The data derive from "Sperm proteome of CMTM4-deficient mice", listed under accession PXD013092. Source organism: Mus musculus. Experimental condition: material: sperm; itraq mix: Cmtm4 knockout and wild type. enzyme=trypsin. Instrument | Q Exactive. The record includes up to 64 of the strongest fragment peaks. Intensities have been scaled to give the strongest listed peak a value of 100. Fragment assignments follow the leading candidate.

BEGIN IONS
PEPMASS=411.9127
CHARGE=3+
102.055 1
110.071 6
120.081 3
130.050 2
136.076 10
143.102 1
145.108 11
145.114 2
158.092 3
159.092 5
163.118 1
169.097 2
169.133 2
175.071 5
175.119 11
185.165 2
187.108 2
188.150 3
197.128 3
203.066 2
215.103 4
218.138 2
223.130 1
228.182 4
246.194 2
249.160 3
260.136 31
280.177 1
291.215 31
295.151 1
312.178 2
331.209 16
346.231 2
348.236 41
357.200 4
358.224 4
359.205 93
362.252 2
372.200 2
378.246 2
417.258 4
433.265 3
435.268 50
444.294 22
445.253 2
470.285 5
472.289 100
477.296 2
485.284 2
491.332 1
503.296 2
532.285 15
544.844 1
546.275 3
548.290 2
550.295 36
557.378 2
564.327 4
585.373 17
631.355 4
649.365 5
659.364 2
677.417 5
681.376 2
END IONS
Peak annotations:
mz,ion
291.22,y1
348.24,y2
435.27,y3
218.14,y3(2+)
550.30,y4
649.37,y5
260.14,b1
359.21,b2
472.29,b3
585.37,b4
417.26,y3-H2O
532.29,y4-H2O
631.36,y5-H2O
331.21,a2
444.29,a3
557.38,a4
175.07,DS-CO internal
187.11,VD-CO internal
203.07,DS internal
215.10,VD internal
145.11,intact tag
Call: (+144.10)-DVIIVDSGK(+144.10)
Chance of being right: 0.99
Elemental formula: C49[13C]6H96N12[15N]2O17; Monoisotopic mass: 1232.7220 Da; Precursor mass error: -4.6 ppm; Bonds covered: 8 of 8; Species: Mus musculus; Observed mass: 1232.716 Da; Order not fixed by the main ion series: none